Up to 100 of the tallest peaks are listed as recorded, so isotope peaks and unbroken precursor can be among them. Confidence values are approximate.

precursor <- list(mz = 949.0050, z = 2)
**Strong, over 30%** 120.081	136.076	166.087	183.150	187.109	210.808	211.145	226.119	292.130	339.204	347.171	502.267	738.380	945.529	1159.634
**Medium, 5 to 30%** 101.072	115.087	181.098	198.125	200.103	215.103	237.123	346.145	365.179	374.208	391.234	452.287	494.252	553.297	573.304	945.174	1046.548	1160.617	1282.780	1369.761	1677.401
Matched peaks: 101.072 [immonium Q]; 120.081 [immonium F]; 136.076 [immonium Y]; 166.087 [y1]; 187.109 [a2]; 215.103 [b2]; 237.123 [y2]; 339.204 [int PQL]; 347.171 [y3-H2O]; 365.179 [y3]; 374.208 [int PLY]; 452.287 [int PQLI]; 494.252 [int IWHG]; 502.267 [int PLYQ]; 553.297 [b5]; 573.304 [int PLYQA]; 738.380 [y6]; 1046.548 [b9]; 1159.634 [b10]; 1369.761 [b12]
Likeliest peptide: DVPQLIWHGLPLYQAF
Reliability: 99%
Chemical formula: C93H133N21O22
Monoisotopic mass: 1895.9934 Da
Mass error: +1.1 ppm
Explained intensity: 57%
Cleavages seen: 8 of 15
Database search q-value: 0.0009
From protein: Pyruvate dehydrogenase E1 component subunit alpha (pdhA, P21881)
Protein positions: 107-122
Termini: one end was not made by the enzyme

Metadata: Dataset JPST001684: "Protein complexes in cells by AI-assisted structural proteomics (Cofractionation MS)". The biological source of the sample is Bacillus subtilis subsp. subtilis str. 168. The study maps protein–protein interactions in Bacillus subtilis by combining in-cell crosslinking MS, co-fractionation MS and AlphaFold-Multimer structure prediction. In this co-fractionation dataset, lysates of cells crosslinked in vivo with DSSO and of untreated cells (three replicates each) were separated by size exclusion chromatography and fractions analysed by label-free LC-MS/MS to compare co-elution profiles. Experimental condition: strain: 168. Protease: trypsin. Source instrument: Q Exactive.